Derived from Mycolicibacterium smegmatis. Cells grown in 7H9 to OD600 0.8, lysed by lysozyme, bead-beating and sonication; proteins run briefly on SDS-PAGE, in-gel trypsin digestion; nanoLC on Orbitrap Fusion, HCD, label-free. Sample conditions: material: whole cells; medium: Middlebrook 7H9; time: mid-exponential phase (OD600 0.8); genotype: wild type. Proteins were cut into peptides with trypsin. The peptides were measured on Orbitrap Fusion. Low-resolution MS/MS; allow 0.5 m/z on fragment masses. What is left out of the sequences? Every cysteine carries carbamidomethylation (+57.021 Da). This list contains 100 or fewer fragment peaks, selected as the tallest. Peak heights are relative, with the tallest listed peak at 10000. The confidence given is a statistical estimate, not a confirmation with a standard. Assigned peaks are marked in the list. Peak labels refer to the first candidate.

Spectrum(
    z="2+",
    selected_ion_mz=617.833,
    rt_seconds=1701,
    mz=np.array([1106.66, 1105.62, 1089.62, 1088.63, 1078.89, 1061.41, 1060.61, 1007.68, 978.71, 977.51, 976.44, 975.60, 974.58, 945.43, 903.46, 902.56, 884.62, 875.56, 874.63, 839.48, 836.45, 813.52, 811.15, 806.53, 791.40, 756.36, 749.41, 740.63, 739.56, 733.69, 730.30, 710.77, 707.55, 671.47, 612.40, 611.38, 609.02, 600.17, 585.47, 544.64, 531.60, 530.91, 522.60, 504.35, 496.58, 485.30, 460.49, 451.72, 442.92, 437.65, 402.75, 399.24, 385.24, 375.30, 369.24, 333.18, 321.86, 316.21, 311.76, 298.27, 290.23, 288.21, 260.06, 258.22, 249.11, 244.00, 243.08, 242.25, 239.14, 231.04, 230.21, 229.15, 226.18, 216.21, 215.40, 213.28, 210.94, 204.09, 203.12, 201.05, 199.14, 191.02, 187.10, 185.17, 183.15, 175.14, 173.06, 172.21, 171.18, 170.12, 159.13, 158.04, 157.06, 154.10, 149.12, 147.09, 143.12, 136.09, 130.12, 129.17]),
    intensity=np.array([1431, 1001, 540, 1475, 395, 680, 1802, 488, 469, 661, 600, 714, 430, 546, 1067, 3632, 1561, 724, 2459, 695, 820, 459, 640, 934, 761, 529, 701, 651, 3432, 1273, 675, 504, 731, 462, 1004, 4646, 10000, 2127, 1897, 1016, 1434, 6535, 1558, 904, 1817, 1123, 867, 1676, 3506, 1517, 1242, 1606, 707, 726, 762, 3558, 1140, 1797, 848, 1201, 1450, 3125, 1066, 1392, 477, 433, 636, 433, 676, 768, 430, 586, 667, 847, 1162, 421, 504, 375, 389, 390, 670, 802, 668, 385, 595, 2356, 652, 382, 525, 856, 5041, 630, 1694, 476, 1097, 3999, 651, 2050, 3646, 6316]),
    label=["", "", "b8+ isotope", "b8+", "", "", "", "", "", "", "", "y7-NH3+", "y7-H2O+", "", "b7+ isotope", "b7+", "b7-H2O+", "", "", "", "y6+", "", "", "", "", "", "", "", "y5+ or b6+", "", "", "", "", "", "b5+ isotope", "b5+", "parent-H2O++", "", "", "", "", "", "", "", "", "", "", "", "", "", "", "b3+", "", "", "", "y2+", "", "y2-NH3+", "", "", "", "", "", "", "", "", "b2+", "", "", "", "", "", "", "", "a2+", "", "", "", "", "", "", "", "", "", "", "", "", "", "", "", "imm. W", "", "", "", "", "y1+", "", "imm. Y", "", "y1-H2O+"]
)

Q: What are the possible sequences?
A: LERPDKYWK
Chance of being right: 99%

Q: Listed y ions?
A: y1, y2 and y6.

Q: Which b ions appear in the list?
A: b2, b3, b5, b7 and b8.

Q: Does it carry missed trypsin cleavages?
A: Total missed: 1 (after K6).